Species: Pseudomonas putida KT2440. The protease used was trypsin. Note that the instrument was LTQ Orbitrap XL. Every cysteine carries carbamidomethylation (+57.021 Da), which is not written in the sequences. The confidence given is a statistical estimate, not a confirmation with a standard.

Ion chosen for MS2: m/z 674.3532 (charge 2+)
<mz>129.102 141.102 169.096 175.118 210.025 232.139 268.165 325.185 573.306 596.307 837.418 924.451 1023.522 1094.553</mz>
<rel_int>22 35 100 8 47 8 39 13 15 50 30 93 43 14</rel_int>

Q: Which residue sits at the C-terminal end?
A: Arginine (R)

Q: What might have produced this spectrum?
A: GVPAVSYTGNQVR (confidence 99%)

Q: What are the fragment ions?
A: 129.10 (a2), 141.10 (int PA-CO), 169.10 (int PA), 175.12 (y1), 268.17 (int VPA), 325.19 (b4), 573.31 (y5), 596.31 (y11++), 837.42 (y7), 924.45 (y8), 1023.52 (y9), 1094.55 (y10)

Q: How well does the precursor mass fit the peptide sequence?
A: Theory gives m/z 674.3544; the error is then -1.8 ppm.